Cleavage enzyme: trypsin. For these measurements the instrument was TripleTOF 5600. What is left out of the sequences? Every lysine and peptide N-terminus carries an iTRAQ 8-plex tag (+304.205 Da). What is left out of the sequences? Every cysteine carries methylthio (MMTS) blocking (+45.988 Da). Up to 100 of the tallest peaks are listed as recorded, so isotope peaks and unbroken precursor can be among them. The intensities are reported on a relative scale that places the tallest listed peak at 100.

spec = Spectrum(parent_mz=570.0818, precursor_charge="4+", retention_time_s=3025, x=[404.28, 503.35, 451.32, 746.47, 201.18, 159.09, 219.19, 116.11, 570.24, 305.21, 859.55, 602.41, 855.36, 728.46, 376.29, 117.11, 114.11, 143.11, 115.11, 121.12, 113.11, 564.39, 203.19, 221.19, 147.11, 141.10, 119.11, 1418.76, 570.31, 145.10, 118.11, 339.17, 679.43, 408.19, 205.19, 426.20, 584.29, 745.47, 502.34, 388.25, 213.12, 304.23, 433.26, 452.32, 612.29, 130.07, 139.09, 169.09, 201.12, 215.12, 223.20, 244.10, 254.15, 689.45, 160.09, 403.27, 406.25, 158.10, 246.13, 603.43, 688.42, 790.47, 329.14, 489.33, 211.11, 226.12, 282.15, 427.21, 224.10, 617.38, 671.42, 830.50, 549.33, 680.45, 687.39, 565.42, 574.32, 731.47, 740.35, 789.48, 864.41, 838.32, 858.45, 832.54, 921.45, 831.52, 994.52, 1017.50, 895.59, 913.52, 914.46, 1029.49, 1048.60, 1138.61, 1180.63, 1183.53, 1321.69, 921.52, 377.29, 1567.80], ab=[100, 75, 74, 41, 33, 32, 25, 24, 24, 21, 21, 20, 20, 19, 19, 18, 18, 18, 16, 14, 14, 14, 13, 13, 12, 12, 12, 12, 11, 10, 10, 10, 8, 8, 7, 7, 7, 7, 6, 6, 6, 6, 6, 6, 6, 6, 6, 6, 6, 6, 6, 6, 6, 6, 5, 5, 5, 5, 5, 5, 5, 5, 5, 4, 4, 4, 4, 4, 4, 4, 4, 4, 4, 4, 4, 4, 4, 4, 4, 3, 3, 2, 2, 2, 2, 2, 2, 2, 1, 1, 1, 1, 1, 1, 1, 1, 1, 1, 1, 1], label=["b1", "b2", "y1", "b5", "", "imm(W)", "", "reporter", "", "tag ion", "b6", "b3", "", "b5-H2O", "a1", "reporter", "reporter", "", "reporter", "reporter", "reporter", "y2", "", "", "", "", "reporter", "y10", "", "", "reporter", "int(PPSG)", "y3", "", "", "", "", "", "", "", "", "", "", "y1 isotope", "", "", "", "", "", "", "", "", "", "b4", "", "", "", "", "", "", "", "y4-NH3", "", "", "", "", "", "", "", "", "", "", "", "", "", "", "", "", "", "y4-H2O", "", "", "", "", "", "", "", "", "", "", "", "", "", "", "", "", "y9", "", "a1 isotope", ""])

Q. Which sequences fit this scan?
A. VVVSGLPPSGSWQDLK (prob. 99%)

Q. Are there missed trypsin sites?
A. No missed cleavages.